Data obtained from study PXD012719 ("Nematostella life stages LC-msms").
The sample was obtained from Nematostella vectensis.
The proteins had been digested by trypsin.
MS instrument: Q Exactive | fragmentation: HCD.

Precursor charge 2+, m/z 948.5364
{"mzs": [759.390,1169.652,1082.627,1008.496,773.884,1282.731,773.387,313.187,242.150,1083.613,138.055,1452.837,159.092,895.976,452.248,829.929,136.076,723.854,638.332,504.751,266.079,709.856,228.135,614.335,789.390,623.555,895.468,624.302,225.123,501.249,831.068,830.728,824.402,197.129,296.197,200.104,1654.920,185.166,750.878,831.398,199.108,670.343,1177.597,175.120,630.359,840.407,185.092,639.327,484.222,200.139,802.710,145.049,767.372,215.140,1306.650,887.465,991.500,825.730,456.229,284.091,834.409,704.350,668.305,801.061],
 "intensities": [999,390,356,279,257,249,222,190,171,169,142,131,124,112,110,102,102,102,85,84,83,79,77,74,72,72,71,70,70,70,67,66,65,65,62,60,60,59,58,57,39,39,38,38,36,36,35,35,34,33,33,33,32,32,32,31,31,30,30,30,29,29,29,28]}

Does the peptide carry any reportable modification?
None to report.

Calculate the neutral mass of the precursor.
Result 1895.058 Da; calc: (m/z − 1.00728) × 2.

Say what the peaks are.
y1 +R 175.120 | y6 630.359 | y10 1082.627 | y11 +S 1169.652 | y12 +L 1282.731 | y14 +GL 1452.837 | y16 +AM 1654.920 | b2 +IQ 242.150 | b3 +A 313.187 | b5 +MG 501.249 | b6 +L 614.335 | b2-NH3 225.123 | b5-NH3 484.222

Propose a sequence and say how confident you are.
IQAMGLLSPELIAEGVVR (confidence 99%)

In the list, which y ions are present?
y1, y6, y10, y11, y12, y14 and y16.

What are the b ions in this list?
b2, b3, b5 and b6.

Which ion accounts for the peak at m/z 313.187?
mz=313.187; ion=b3; description=the first 3 residues (IQA), charge 1+

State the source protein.
15-hydroxyprostaglandin dehydrogenase [NAD(+)] (NEMVEDRAFT_v1g230205, A7SGX6), residues 219 to 236.